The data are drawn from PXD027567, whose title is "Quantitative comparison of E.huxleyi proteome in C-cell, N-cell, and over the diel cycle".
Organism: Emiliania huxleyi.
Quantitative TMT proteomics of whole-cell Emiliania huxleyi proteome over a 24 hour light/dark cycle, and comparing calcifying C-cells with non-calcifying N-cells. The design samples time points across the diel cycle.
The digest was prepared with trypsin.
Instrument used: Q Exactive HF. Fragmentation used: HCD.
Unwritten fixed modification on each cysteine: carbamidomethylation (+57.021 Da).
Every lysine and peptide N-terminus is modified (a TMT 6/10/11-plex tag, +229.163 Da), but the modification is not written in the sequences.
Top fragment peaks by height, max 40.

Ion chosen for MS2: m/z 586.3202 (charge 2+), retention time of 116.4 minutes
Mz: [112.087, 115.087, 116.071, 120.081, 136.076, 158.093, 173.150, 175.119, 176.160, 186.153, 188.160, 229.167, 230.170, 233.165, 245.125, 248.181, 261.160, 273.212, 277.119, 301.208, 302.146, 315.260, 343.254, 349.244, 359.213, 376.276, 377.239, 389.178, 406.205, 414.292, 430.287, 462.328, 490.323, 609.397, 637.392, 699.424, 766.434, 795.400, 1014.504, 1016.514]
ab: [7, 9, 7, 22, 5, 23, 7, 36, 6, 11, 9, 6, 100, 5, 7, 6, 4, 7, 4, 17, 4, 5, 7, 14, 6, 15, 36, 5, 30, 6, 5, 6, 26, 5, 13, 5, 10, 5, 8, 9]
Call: FIFESGSR
Confidence: 0.99
Modified residues: only the fixed ones | Calculated mass: 1170.6236 Da | Precursor mass error: +1.9 ppm | Backbone bonds with an ion: 5 of 7 | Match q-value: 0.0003
Fragment ions:
y1+	175.12
y4+	406.21
y7+	795.40
b1+	377.24
b2+	490.32
b3+	637.39
b4+	766.43
y1-NH3+	158.09
y2-NH3+	245.13
y3-NH3+	302.15
y4-NH3+	389.18
a1+	349.24
a2+	462.33
a3+	609.40
internal-IF-CO	233.17
internal-IF	261.16
internal-FE	277.12
immonium R-NH3	112.09
immonium F	120.08
whole tag	230.17